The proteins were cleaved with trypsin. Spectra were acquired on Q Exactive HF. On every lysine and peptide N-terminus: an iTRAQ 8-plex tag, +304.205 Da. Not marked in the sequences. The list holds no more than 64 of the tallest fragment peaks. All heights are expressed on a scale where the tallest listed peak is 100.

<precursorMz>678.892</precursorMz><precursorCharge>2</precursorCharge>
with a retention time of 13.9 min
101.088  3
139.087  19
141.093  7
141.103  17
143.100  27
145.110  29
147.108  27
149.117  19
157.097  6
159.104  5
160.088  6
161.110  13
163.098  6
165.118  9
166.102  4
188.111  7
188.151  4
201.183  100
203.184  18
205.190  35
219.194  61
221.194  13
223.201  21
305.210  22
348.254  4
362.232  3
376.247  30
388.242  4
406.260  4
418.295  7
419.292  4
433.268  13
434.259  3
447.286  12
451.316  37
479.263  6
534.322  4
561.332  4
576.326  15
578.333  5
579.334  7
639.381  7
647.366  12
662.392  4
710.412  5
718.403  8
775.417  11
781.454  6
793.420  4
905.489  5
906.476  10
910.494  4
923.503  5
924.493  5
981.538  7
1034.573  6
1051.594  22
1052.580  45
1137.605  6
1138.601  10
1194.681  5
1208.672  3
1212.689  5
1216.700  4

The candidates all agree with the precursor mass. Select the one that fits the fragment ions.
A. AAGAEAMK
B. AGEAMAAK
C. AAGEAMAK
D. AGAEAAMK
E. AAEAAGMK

E, which is AAEAAGMK.

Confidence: firm
Peaks accounted for:
| m/z | ion |
|---|---|
| 305.210 | intact tag |
| 348.254 | a1 |
| 376.247 | b1 |
| 419.292 | a2 |
| 447.286 | b2 |
| 451.316 | y1 |
| 576.326 | b3 |
| 639.381 | y3 |
| 647.366 | b4 |
| 710.412 | y4 |
| 718.403 | b5 |
| 775.417 | b6 |
| 781.454 | y5 |
| 906.476 | b7 |
| 910.494 | y6 |
| 981.538 | y7 |